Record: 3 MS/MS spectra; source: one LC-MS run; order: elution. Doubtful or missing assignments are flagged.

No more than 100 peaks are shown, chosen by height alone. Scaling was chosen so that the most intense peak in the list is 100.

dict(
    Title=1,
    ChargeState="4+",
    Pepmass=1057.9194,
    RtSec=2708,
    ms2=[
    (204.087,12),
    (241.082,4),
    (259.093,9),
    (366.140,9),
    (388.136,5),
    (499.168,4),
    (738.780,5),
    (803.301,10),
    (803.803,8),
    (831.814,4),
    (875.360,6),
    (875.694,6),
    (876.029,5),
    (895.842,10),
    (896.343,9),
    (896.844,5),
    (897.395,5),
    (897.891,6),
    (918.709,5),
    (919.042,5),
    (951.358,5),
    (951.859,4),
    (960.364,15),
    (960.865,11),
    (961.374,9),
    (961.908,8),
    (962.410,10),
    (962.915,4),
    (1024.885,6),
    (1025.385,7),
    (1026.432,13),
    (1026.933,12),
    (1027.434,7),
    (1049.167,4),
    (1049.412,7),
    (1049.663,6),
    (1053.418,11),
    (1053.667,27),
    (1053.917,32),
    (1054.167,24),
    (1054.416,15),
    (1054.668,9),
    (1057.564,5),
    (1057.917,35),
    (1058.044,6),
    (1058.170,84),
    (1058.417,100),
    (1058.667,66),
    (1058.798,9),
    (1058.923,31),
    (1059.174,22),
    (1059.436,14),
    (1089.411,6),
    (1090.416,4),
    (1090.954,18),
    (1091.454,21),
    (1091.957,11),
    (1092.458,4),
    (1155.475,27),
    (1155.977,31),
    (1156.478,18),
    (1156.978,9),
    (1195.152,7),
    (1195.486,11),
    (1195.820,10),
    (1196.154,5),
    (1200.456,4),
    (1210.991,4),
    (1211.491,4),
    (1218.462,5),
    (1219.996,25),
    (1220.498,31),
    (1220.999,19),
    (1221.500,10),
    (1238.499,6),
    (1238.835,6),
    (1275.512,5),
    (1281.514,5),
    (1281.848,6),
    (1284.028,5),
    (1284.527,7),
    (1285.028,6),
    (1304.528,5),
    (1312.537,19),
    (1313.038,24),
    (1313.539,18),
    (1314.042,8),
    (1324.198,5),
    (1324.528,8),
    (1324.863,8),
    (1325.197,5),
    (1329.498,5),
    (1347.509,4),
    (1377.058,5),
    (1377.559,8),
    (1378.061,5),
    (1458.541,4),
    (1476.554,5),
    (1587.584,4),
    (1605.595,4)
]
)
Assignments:
- 897.40: y17(2+)
- 961.91: y18(2+)
- 1026.43: y19(2+)
- 1090.95: y20(2+)
- 1155.48: y21(2+)
- 1220.00: y22(2+)
- 1284.03: y23(2+)
- 1312.54: y24(2+)
- 875.36: y24(3+)
- 1377.06: y25(2+)
- 1195.15: y32(3+)
- 1324.20: y35(3+)
- 259.09: b2
- 388.14: b3
- 1218.46: b10
- 1347.51: b11
- 1476.55: b12
- 738.78: b12(2+)
- 1605.60: b13
- 803.30: b13(2+)
- 831.81: b14(2+)
- 895.84: b15(2+)
- 1024.89: b17(2+)
- 1210.99: y22-H2O(2+)
- 1275.51: y23-NH3(2+)
- 241.08: b2-H2O
- 499.17: b4-H2O
- 1200.46: b10-H2O
- 1329.50: b11-H2O
- 1458.54: b12-H2O
- 1587.58: b13-H2O
- 951.36: b16-H2O(2+)
- 1053.42: parent-H2O(4+)
- 1053.67: parent-NH3(4+)
- 1057.92: parent(4+)
- 803.80: b13(2+)+i
- 875.69: y24(3+)+i
- 876.03: y24(3+)+2i
- 896.34: b15(2+)+i
- 896.84: b15(2+)+2i
- 897.89: y17(2+)+i
- 951.86: b16-H2O(2+)+i
- 962.41: y18(2+)+i
- 962.92: y18(2+)+2i
- 1025.39: b17(2+)+i
- 1026.93: y19(2+)+i
- 1027.43: y19(2+)+2i
- 1053.92: parent-NH3(4+)+i
- 1054.17: parent-NH3(4+)+2i
- 1054.42: parent-NH3(4+)+3i
- 1058.17: parent(4+)+i
- 1058.42: parent(4+)+2i
- 1058.67: parent(4+)+3i
- 1091.45: y20(2+)+i
- 1091.96: y20(2+)+2i
- 1092.46: y20(2+)+3i
- 1155.98: y21(2+)+i
- 1156.48: y21(2+)+2i
- 1156.98: y21(2+)+3i
- 1195.49: y32(3+)+i
- 1195.82: y32(3+)+2i
- 1196.15: y32(3+)+3i
- 1211.49: y22-H2O(2+)+i
- 1220.50: y22(2+)+i
- 1221.00: y22(2+)+2i
- 1221.50: y22(2+)+3i
- 1284.53: y23(2+)+i
- 1285.03: y23(2+)+2i
- 1313.04: y24(2+)+i
- 1313.54: y24(2+)+2i
- 1314.04: y24(2+)+3i
- 1324.53: y35(3+)+i
- 1324.86: y35(3+)+2i
- 1325.20: y35(3+)+3i
- 1377.56: y25(2+)+i
- 1378.06: y25(2+)+2i
Rank 1: EEEEEGEKEEEEEGQEEEEEEDEGVKSDQAEEGGSEK (near certain)
Precursor error: +2.5 ppm; Residues whose order the peaks leave open: G6-E10, E21-K37

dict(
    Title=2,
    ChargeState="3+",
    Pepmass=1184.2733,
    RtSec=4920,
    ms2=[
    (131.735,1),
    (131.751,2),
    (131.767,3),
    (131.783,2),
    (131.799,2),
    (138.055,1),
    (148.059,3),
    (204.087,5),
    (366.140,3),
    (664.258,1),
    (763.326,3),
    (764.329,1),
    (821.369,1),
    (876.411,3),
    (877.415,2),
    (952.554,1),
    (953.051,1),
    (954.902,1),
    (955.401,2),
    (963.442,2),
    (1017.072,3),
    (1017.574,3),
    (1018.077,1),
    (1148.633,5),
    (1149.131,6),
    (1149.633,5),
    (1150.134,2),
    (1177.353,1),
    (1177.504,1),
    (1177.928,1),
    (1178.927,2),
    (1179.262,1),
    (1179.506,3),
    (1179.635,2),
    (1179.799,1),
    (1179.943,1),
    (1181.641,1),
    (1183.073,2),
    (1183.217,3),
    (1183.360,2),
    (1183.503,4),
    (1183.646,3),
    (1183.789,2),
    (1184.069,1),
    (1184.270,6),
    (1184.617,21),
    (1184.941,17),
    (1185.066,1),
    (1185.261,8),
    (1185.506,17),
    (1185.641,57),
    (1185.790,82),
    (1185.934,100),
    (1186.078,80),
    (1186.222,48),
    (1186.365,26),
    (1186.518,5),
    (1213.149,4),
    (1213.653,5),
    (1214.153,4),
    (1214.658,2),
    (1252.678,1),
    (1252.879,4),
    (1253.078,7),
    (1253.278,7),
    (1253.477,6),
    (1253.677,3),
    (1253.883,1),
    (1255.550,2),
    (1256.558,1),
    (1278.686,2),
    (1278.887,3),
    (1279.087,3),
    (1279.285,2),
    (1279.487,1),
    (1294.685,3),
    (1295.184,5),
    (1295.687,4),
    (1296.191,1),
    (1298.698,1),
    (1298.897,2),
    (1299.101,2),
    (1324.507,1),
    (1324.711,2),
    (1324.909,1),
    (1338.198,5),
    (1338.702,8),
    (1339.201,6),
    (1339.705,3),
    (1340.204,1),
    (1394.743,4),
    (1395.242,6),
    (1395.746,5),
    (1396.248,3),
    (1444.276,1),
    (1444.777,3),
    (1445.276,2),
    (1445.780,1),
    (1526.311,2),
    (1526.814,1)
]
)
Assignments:
- 1148.63: y20(2+)
- 1213.15: y21(2+)
- 1294.69: y22(2+)
- 1338.20: y23(2+)
- 1394.74: y24(2+)
- 1444.28: y25(2+)
- 664.26: b6
- 763.33: b7
- 876.41: b8
- 963.44: b9
- 1255.55: b11
- 1184.27: parent(3+)
- 764.33: b7+i
- 877.42: b8+i
- 1149.13: y20(2+)+i
- 1149.63: y20(2+)+2i
- 1150.13: y20(2+)+3i
- 1213.65: y21(2+)+i
- 1214.15: y21(2+)+2i
- 1214.66: y21(2+)+3i
- 1256.56: b11+i
- 1295.18: y22(2+)+i
- 1295.69: y22(2+)+2i
- 1296.19: y22(2+)+3i
- 1338.70: y23(2+)+i
- 1339.20: y23(2+)+2i
- 1339.71: y23(2+)+3i
- 1395.24: y24(2+)+i
- 1395.75: y24(2+)+2i
- 1396.25: y24(2+)+3i
- 1444.78: y25(2+)+i
- 1445.28: y25(2+)+2i
- 1445.78: y25(2+)+3i
Rank 1: GGQEEYVLSYEPVNQQEVNYTRPVIILGPMK (toss-up)

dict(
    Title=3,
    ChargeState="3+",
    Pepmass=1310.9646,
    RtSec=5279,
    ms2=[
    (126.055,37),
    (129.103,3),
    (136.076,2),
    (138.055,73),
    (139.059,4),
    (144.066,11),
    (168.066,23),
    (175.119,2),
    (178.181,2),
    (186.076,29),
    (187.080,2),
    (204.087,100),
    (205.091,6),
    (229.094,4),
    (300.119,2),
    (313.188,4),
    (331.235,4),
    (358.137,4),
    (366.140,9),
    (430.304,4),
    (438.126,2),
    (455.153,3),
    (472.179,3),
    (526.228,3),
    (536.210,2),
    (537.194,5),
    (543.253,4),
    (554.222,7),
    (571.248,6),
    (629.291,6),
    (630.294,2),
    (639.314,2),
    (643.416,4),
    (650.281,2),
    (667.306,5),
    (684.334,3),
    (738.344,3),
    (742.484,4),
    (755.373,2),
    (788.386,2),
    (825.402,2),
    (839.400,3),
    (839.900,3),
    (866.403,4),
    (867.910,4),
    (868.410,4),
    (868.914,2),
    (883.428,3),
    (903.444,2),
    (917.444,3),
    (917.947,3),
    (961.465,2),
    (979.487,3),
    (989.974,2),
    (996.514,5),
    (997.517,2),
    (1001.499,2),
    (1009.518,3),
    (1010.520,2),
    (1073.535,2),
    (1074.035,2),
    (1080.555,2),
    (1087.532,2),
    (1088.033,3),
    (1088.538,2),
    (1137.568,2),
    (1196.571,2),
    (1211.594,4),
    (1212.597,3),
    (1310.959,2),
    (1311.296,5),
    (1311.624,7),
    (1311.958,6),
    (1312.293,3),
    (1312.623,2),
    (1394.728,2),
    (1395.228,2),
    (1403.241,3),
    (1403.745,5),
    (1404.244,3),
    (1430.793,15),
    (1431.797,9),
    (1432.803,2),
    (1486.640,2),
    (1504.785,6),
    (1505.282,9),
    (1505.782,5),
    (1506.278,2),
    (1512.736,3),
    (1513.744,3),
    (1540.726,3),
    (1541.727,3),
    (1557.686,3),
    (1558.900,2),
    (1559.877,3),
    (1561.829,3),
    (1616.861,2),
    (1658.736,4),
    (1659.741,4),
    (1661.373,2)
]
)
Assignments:
- 175.12: y1
- 1009.52: y9
- 1080.56: y10
- 1211.59: y11
- 1486.64: y13
- 1557.69: y14
- 1658.74: y15
- 629.29: b5
- 1540.73: b13
- 839.40: b14(2+)
- 867.91: b15(2+)
- 917.44: b16(2+)
- 1087.53: b20(2+)
- 1512.74: a13
- 1310.96: parent(3+)
- 136.08: imm(Y)
- 630.29: b5+i
- 839.90: b14(2+)+i
- 868.41: b15(2+)+i
- 868.91: b15(2+)+2i
- 917.95: b16(2+)+i
- 1010.52: y9+i
- 1088.03: b20(2+)+i
- 1088.54: b20(2+)+2i
- 1212.60: y11+i
- 1311.30: parent(3+)+i
- 1311.62: parent(3+)+2i
- 1311.96: parent(3+)+3i
- 1513.74: a13+i
- 1541.73: b13+i
- 1659.74: y15+i
Rank 1: IRDEDKESTFGYVHGVSGPVVTAC(cam)DMAGAAMYELVR (very likely)
Precursor error: +8.5 ppm; Residues whose order the peaks leave open: I1-D5, K6-V13, S17-V20, C24-D25, G28-V35

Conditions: Conditions of this sample: organism: Mus musculus; material: brain; treatment: untreated; extract: MAX glycopeptide enrichment. Proteins were proteolysed with trypsin. Peptides were fragmented with HCD and the spectra were recorded on Orbitrap Fusion Lumos.